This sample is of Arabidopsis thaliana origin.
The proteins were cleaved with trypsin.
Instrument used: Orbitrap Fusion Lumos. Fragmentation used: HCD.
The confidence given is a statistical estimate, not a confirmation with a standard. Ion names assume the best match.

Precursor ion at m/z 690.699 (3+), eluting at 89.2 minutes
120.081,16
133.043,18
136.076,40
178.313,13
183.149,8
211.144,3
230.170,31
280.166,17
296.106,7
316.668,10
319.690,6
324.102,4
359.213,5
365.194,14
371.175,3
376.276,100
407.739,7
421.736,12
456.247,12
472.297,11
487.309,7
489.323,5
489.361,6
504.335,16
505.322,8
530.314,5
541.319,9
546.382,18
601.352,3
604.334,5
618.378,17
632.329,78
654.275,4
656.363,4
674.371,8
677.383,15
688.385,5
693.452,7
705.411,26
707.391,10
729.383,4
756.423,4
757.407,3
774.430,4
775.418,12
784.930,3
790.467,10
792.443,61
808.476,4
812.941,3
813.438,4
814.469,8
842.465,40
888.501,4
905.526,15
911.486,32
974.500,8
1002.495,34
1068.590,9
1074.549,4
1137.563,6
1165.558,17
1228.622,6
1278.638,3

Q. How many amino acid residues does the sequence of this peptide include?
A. Residues: 13.

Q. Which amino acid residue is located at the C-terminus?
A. Lysine [K].

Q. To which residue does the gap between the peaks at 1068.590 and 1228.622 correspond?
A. gap=160.032; residue=cysteine (C) with carbamidomethylation; residue mass=160.031

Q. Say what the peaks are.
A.
imm(C(cam)): 133.04
imm(Y): 136.08
int. PL-CO: 183.15
int. PL: 211.14
intact tag: 230.17
int. C[Carbamidomethyl]Y-CO: 296.11
int. C[Carbamidomethyl]Y: 324.10
b1: 359.21
int. LC[Carbamidomethyl]P: 371.18
y1: 376.28
b2: 472.30
y2-NH3: 487.31
y2: 504.34
y3-NH3: 601.35
a3: 604.33
y3: 618.38
b3: 632.33
y4-NH3: 688.39
y4: 705.41
b4: 729.38
y5-H2O: 774.43
y5-NH3: 775.42
y5: 792.44
a5: 814.47
b5: 842.47
y6-NH3: 888.50
y6: 905.53
a6: 974.50
b6: 1002.50
y7: 1068.59
a7: 1137.56
b7: 1165.56
y8: 1228.62
b8: 1278.64

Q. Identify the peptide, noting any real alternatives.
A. [TMT6plex]-ELC[Carbamidomethyl]PLC[Carbamidomethyl]YLSSNQK[TMT6plex]
Est. probability: 0.99

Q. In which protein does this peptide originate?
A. Sulfhydryl oxidase 2 (QSOX2, Q9ZU40), residues 396 to 408 (shared; other genes: 3).

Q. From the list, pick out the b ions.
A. b1, b2, b3, b4, b5, b6, b7 and b8.

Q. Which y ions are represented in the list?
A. y1, y2, y3, y4, y5, y6, y7 and y8.

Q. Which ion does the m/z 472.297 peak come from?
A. m/z 472.297 = b2; the first 2 residues (EL), charge 1+.